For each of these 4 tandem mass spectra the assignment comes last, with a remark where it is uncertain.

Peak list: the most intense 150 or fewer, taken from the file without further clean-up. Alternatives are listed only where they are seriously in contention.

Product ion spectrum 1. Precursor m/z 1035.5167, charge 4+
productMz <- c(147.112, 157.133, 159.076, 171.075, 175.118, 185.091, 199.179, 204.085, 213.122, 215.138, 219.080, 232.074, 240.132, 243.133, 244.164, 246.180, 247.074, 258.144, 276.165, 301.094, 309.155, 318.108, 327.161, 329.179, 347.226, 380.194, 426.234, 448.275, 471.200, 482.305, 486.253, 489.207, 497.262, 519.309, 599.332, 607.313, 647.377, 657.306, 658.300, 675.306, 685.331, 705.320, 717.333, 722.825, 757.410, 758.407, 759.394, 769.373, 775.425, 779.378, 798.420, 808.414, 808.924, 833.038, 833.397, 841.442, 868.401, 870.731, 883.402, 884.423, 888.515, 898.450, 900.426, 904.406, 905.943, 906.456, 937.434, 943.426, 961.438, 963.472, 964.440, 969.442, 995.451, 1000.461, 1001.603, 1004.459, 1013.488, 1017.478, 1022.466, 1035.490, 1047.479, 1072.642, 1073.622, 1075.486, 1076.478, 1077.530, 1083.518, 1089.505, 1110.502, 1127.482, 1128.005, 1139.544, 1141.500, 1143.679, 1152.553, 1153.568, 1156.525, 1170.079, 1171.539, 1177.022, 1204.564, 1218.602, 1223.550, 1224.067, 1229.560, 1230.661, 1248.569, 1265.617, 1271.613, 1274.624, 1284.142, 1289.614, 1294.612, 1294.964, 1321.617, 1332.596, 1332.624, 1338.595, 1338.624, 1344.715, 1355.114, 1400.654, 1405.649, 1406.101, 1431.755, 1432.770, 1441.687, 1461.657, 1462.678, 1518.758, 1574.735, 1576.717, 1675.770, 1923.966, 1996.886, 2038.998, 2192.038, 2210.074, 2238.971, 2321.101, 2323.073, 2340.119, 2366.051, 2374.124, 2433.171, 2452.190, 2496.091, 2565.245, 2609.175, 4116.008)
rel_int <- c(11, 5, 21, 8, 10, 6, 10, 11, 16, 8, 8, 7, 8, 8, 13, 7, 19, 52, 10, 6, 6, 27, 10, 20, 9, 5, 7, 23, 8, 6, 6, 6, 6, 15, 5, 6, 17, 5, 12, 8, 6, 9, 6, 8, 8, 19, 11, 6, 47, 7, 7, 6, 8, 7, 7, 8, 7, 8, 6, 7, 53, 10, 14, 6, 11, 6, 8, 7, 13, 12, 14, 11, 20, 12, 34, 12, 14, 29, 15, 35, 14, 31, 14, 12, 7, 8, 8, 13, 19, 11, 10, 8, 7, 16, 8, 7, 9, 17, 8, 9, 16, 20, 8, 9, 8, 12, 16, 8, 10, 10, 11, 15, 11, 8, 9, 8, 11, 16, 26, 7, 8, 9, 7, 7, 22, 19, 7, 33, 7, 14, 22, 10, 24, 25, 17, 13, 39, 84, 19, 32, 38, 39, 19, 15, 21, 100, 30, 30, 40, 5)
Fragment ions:
y23 2452.190
y21 2210.074
y8 888.515
b3 258.144
y7 775.425
b24 2609.175
y21-H2O 2192.038
y9 1001.603
b14 1461.657
y22-H2O 2321.101
y10 1072.642
y24 2565.245
b23 2496.091
y4 448.275
b15 1574.735
y14 1431.755
b2 159.076
b4 329.179
y7-NH3 758.407
y14 M+1 1432.770
y6 647.377
y22²⁺ 1170.079
y11 1143.679
b23²⁺ 1248.569
y5 519.309
b10 961.438
b11 1089.505
y19 2038.998
b13-NH3²⁺ 658.300
y36³⁺ 1294.612
b13 1332.624
b21²⁺ 1127.482
y1 147.112
y24-NH3²⁺ 1274.624
y3 347.226
y7-H2O 757.410
b3-H2O 240.132
b7 675.306
int EL-CO 215.138
b5-H2O 471.200
b14-NH3²⁺ 722.825
int EL 243.133
int AC(cam) 232.074
b10-H2O 943.426
y2 246.180
int KDEL 486.253
b5 489.207
b7-H2O 657.306
Candidate peptides:
- TGVAC(cam)SVSQAQKDELILEGNDIELVSNSAALIQQATTVK + a calcium ion in place of two protons (+37.947 Da) (site open) - 90%

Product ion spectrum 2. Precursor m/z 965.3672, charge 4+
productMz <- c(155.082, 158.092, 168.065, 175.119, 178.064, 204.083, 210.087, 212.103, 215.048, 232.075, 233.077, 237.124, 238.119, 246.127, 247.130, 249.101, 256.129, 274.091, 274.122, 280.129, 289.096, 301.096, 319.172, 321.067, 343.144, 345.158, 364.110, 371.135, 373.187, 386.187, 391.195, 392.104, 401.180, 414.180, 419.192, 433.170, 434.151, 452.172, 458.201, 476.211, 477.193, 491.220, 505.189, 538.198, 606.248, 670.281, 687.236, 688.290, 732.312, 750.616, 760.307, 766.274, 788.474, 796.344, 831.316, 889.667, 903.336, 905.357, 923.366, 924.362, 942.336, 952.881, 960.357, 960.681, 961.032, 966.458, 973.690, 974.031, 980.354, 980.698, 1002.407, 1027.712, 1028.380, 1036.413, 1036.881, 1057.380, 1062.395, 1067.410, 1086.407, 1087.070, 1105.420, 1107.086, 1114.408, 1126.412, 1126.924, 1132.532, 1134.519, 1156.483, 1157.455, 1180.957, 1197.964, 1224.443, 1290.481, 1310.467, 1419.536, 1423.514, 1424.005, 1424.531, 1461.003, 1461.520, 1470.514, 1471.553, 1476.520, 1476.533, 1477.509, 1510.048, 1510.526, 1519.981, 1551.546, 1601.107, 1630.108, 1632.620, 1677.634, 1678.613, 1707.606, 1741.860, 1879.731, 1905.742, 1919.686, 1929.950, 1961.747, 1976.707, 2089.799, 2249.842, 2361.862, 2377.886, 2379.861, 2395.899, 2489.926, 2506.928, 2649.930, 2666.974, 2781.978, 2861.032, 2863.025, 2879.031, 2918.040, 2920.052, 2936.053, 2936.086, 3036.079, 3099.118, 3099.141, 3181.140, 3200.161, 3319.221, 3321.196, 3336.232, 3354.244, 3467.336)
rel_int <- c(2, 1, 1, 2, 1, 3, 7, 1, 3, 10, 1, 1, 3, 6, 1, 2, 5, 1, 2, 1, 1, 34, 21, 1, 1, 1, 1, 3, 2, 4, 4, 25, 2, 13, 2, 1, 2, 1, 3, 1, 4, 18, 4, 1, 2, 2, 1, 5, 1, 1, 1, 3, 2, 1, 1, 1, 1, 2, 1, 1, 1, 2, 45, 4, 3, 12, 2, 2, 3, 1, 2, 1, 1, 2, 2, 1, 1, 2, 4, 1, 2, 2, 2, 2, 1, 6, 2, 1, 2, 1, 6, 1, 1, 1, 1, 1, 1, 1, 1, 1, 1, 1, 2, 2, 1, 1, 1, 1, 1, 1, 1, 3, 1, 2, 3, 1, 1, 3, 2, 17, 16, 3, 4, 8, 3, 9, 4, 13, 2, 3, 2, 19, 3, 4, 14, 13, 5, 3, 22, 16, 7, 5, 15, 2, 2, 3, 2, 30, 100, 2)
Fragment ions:
y31 3354.244
y9 960.357
y31-H2O 3336.232
b3 392.104
y3 319.172
y24 2666.974
y5 491.220
y19 1961.747
y27 2936.086
y28 3099.141
y26 2879.031
b2 232.075
y21 2249.842
int C(cam)L-CO 246.127
int PGT 256.129
y27-H2O 2918.040
a4 477.193
y30³⁺ 1086.407
y20 2089.799
b4 505.189
y26-H2O 2861.032
int PGT-H2O 238.119
y22-NH3 2361.862
y23 2506.928
y7 766.274
y15 1632.620
y25 2781.978
a2 204.083
y29 3200.161
y1 175.119
y23-NH3 2489.926
int PGTY 419.192
y14 1476.520
y24-NH3 2649.930
int PG 155.082
y32 3467.336
y29³⁺ 1067.410
y18²⁺ 952.881
b8-H2O 905.357
int C(cam)C(cam)L 434.151
y6 606.248
int C(cam)L 274.122
y11-H2O 1114.408
y20-H2O²⁺ 1036.413
int PGTYG 476.211
y24³⁺ 889.667
y10²⁺ 538.198
y9-H2O 942.336
y17²⁺ 924.362
y8²⁺ 452.172
a3 364.110
y10-H2O 1057.380
b8 923.366
b7 760.307
int C(cam)C(cam) 321.067
b2 M+1 233.077
a7 732.312
y21³⁺ 750.616
y8 903.336
int C(cam)Q 289.096
y31²⁺ 1677.634
int YGPD 433.170
y1-NH3 158.092
int C(cam)L-CO M+1 247.130
Candidate peptides:
- AC(cam)C(cam)LPGTYGPDC(cam)QEC(cam)QGGSQRPC(cam)SGN(deam)GHC(cam)DGDGSR - 98%
Modified residues: carbamidomethylation on C2, carbamidomethylation on C3, carbamidomethylation on C12, carbamidomethylation on C15, carbamidomethylation on C23, deamidation on N26 and carbamidomethylation on C29
Monoisotopic mass: 3857.4400 Da
Explained intensity: 61%

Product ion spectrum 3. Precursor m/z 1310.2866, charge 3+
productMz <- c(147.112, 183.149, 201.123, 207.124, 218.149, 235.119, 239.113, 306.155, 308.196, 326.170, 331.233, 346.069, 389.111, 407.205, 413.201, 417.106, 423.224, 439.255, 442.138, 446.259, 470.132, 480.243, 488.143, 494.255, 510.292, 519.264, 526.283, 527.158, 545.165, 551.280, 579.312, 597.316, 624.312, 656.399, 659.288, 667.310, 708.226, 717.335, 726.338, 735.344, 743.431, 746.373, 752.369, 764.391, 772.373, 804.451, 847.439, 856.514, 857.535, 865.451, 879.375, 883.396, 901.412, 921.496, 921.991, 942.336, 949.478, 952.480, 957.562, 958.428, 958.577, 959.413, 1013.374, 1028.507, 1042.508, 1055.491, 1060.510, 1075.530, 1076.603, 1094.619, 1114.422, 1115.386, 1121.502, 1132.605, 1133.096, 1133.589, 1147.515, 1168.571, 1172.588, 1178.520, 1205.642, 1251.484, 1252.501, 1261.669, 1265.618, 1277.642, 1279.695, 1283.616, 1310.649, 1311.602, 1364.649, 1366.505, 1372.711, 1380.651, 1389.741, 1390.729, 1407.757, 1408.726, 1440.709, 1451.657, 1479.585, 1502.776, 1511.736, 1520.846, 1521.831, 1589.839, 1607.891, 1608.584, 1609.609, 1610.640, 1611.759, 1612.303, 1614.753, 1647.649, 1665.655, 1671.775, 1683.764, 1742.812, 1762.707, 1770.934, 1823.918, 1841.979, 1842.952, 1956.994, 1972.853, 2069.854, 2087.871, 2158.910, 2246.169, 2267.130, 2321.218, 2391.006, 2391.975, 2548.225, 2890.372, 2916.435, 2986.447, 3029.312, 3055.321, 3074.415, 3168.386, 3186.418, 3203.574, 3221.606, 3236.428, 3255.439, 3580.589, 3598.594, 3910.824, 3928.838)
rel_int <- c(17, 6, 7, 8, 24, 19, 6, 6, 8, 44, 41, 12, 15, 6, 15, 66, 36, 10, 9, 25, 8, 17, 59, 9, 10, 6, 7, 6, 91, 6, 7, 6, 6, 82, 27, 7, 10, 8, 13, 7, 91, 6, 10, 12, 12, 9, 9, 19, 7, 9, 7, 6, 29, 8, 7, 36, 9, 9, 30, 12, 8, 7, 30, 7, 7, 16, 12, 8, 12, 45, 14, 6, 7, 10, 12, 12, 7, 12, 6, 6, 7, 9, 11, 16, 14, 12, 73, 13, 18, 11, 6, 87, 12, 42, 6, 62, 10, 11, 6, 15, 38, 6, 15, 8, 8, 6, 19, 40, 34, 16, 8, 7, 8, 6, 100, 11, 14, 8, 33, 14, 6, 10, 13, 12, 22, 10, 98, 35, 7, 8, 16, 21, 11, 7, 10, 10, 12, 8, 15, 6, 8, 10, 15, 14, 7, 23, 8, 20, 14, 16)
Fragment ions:
b16 1665.655
b20 2087.871
y7 743.431
b6 545.165
b13 1366.505
y6 656.399
y12 1279.695
b4 417.106
y13-NH3 1390.729
b5 488.143
y10 1094.619
int PLD 326.170
y3 331.233
b14 1479.585
b9 942.336
int PPLD 423.224
b21 2158.910
b17 1762.707
y9 957.562
b10 1013.374
int PHATHD 659.288
y4 446.259
y2 218.149
b31-H2O 3255.439
b19 1972.853
b23-H2O 2391.006
b34 3598.594
int PH 235.119
y8 856.514
y1 147.112
y22 2321.218
precursor 3928.838
a4 389.111
b29-H2O 3055.321
int SPLD 413.201
y30-H2O 3203.574
b11 1114.422
y16 1770.934
y30 3221.606
y10-H2O 1076.603
y18 1956.994
b3 346.069
y13 1407.757
int PLDL 439.255
b7 708.226
int PLDLA 510.292
b30 3186.418
b20-H2O 2069.854
y21²⁺ 1132.605
y27 2916.435
y17 1841.979
b12 1251.484
y14 1520.846
b34-H2O 3580.589
b5-H2O 470.132
int PH-CO 207.124
int PPL 308.196
b30-H2O 3168.386
y17²⁺ 921.496
y21-H2O 2246.169
y17²⁺ M+1 921.991
y2-NH3 201.123
y11-NH3 1205.642
b6-H2O 527.158
y13-H2O 1389.741
b16-H2O 1647.649
int PHAT 407.205
int TH 239.113
int PHA 306.155
Candidate peptides:
- C(pyrocam)SDAAGYPHATHDLEGPPLDAYSIQGQHTISPLDLAK - 70%

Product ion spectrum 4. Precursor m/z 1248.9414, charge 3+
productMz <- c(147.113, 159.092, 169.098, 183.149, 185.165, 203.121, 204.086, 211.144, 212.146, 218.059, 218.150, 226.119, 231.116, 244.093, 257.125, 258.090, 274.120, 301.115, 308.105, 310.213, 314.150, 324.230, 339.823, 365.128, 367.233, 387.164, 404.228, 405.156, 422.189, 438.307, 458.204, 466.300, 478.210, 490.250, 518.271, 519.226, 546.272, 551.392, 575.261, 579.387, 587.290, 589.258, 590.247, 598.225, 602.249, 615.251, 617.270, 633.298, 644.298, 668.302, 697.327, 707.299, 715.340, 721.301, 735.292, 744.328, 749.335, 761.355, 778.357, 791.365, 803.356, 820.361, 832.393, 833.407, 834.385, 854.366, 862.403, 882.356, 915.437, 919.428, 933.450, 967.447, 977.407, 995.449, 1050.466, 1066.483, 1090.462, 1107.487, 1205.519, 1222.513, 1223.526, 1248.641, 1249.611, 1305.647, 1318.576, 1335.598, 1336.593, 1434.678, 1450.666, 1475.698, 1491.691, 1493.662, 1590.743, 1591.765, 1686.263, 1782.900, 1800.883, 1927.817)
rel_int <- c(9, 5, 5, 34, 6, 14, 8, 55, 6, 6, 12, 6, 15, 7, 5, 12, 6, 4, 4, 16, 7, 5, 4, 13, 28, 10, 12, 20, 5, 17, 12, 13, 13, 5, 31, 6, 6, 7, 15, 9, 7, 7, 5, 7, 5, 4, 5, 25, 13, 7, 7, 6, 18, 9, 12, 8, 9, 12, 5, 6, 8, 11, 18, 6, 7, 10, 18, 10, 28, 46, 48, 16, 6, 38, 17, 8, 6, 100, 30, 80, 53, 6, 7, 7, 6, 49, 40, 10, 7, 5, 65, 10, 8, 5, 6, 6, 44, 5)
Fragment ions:
y10 1107.487
b9 933.450
y8 919.428
y4 518.271
b9-H2O 915.437
y5 633.298
int PC(cam)F 405.156
b7 715.340
b8 862.403
y7 832.393
y9 1050.466
b2 231.116
int PC(cam)FLG 575.261
a2 203.121
int C(cam)FLG 478.210
int GC(cam)F 365.128
b6 644.298
y2 218.150
y3 404.228
int PC(cam)FLGC(cam) 735.292
y6 761.355
y1 147.113
y6-NH3 744.328
b5 587.290
b7-H2O 697.327
b13 1450.666
y10-NH3 1090.462
Imm-W 159.092
int QGA 257.125
int DQG 301.115
Candidate peptides:
- MVIDQGAFAPC(cam)FLGC(cam)FLP(ox)LVGVLNGMSAQDNWAK via the M+2 peak - 60%
- MVIDQGAFAP(ox)C(cam)FLGC(cam)FLPLVGVLNGMSAQDNWAK via the M+2 peak - 40%
Localization is not certain.

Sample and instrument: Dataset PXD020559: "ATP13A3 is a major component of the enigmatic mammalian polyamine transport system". Organism: Cricetulus griseus. The study asks why mutant Chinese hamster ovary cells (CHO-MG) take up less polyamine and resist the polyamine synthesis inhibitor MGBG. Label-free membrane proteomics compared four biological replicates each of wild-type CHO and CHO-MG cells, alongside genome sequencing and knockdown or complementation of ATP13A3. Membrane fractions solubilised with amphipol A8-35, reduced with DTT, alkylated with iodoacetamide, trypsin digested; label-free nano LC-MS/MS (uPAC column, Ultimate 3000) on a Q Exactive HF, HCD fragmentation, processed with MaxQuant. Proteolysis was carried out with trypsin. Tandem mass spectra were obtained on Q Exactive HF. These are deconvoluted peaks, so an ion of higher charge, the precursor included, can appear at its 1+ m/z.